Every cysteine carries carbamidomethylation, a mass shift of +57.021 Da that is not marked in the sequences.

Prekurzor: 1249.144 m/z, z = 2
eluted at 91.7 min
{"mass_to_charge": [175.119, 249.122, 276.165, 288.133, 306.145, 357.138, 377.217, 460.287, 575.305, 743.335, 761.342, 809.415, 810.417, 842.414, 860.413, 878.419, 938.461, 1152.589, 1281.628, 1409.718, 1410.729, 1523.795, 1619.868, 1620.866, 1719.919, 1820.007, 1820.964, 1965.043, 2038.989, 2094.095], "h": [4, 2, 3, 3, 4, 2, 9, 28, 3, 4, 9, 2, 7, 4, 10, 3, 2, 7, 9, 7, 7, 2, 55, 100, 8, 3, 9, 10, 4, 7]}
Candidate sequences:
1. FTGVEGSTVPLKETIESFDAITR (confidence 99%)
Mods: none
Calculated monoisotopic mass: 2496.2748 Da
Backbone bonds with an ion: 13 of 22
From protein: F0F1 ATP synthase subunit beta (atpD, A0ACD4B2A3)
Location: 430-452
Measured neutral mass: 2496.273 Da
Annotation: 175.119 y1, 249.122 b2, 276.165 y2, 288.133 b3-H2O, 306.145 b3, 460.287 y4, 575.305 y5, 761.342 b8-H2O, 809.415 y7, 860.413 b9-H2O, 878.419 b9, 938.461 y8, 1152.589 y10, 1281.628 y11, 1409.718 y12, 1410.729 y12 iso1, 1619.868 y14, 1620.866 y14 iso1, 1820.007 y16

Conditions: Organism of origin: Microbacterium sp. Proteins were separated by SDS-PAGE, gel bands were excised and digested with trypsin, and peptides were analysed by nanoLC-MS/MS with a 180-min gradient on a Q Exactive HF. Experimental condition: strain: HG3. Cleaved with trypsin. The mass spectrometer used for acquisition was Q Exactive HF.